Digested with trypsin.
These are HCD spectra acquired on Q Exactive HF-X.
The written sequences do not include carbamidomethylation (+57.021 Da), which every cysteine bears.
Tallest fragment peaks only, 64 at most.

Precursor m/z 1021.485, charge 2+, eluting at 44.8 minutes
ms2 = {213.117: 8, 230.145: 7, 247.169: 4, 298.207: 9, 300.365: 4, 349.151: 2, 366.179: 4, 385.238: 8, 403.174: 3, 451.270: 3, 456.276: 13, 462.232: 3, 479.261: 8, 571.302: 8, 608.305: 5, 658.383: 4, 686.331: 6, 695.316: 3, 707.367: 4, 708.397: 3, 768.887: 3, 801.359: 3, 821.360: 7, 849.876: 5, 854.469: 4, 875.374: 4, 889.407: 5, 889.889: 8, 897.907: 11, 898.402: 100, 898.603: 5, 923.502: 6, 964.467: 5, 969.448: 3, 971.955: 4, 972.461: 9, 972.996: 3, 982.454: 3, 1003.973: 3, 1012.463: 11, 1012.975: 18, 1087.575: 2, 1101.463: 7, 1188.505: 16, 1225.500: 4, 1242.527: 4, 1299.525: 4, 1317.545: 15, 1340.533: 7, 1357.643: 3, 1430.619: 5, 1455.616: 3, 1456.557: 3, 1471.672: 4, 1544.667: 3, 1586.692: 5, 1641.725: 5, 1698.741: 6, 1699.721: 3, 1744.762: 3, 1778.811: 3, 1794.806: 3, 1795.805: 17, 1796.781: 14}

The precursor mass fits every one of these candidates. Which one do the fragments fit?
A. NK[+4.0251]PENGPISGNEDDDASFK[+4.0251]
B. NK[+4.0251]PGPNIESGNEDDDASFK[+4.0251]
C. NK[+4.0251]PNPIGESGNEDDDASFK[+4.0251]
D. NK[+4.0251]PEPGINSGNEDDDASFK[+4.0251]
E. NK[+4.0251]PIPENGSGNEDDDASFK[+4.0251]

Chosen: B (NK[+4.0251]PGPNIESGNEDDDASFK[+4.0251]). In terms of matched b and y ions, the counts are 18 for A, 23 for B, 19 for C, 18 for D and 18 for E.

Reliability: 0.99
What each peak is: 898.402 is y17 2+, 1012.975 is precursor-NH3 2+, 1795.805 is y17, 1188.505 is y11, 1317.545 is y12, 456.276 is y4, 1012.463 is precursor-H2O 2+, 298.207 is y2, 479.261 is internal PGPNI, 889.889 is y17-NH3 2+, 571.302 is y5, 385.238 is y3, 1101.463 is y10, 230.145 is b2-NH3, 821.360 is y15 2+, 1698.741 is y16, 686.331 is y6, 923.502 is b9-H2O, 889.407 is y17-H2O 2+, 849.876 is y16 2+, 964.467 is y18 2+, 1586.692 is b15, 1641.725 is y15, 608.305 is internal PGPNIE, 1430.619 is y13, 366.179 is internal PGPN, 247.169 is b2, 1299.525 is y12-H2O, 1471.672 is b14, 854.469 is b8, 1744.762 is b17, 1544.667 is y14, 801.359 is y7, 708.397 is b7-NH3